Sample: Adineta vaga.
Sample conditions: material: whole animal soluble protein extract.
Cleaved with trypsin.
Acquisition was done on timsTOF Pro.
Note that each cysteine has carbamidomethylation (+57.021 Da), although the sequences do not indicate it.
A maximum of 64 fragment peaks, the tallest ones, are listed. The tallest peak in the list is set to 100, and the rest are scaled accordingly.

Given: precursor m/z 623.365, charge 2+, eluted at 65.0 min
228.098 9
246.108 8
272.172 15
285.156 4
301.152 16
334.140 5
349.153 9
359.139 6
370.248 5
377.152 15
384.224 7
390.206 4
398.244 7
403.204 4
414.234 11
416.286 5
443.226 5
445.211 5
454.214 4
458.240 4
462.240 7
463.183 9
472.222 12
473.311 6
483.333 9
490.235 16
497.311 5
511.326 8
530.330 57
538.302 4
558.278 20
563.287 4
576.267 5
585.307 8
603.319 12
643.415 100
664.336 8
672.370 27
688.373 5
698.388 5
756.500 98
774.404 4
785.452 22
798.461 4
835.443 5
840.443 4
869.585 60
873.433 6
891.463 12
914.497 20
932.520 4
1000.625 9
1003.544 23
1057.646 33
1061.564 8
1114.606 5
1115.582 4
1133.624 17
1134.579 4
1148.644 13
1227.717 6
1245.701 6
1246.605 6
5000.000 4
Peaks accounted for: y7 = 643.415, y8 = 756.500, y9 = 869.585, y6 = 530.330, y11 = 1057.646, b5 = 490.235, b4 = 377.152, b5-H2O = 472.222, b6 = 603.319, y10 = 1000.625, a4 = 349.153, b3-H2O = 228.098, b3 = 246.108, b6-H2O = 585.307, a5 = 462.240, b4-H2O = 359.139, y5 = 473.311, y4 = 416.286, b7-H2O = 698.388, int. TGML = 403.204, int. LGGG = 285.156
Possible peptides: {"STGMLILGGGIVK": 0.99}
Modified residues: none; Formula: C55H100N14O16S; Intensity explained: 57%; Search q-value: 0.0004; Measured neutral mass: 1244.715 Da